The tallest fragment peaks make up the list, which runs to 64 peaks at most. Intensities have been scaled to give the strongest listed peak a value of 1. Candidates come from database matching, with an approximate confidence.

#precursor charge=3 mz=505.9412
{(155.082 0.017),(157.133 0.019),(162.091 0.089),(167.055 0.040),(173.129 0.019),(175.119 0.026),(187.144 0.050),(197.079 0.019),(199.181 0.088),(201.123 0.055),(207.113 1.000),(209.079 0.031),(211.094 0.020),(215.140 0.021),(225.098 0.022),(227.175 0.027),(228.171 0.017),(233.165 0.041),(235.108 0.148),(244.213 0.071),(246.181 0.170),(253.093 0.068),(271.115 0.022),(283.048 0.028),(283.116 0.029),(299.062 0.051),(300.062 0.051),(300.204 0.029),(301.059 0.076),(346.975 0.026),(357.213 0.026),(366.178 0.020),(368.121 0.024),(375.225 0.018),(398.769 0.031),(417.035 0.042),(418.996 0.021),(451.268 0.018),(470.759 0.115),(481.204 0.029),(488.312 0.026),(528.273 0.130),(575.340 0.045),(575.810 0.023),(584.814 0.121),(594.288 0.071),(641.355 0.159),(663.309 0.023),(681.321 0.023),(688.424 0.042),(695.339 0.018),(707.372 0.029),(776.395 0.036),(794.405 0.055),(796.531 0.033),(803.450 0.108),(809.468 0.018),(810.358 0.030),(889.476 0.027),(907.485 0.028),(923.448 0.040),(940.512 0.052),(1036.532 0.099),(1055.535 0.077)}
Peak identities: internal-LS-CO = 173.129, internal-LL-CO = 199.181, internal-LS = 201.123, a2 = 207.113, internal-DH-CO = 225.098, internal-LL = 227.175, y2-H2O = 228.171, b2 = 235.108, y2 = 246.181, internal-DH = 253.093, y3-H2O = 357.213, internal-LDH = 366.178, internal-DHD = 368.121, y3 = 375.225, y8 2+ = 470.759, internal-LDHD = 481.204, y4 = 488.312, y9 2+ = 528.273, y5 = 575.340, y10-H2O 2+ = 575.810, y10 2+ = 584.814, y11 2+ = 641.355, y6 = 688.424, y7 = 803.450, y8 = 940.512, y9 = 1055.535
Candidate: SFLLDHDLSLEVK
Confidence in the match: 0.99
PTMs: none
Share of listed intensity explained: 65%
Backbone bonds with an ion: 10 of 12
Protein: Actin binding protein, putative (EHI_103450, C4LVI9)
Location: 29-41
Organism: Entamoeba histolytica
Neutral mass: 1514.802 Da
Order not fixed by the main ion series: S1-F2, V12-K13

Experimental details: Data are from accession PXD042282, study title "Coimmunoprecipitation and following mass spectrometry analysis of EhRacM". This one is from Entamoeba histolytica HM-1:IMSS. Experimental condition: strain: HM-1:IMSS; material: trophozoites; genotype: HA-EhRacM overexpression; treatment: DSP crosslinking; medium: BIS medium; extract: anti-HA co-immunoprecipitation eluate. For digestion, trypsin was used. The data come from Orbitrap Fusion Lumos.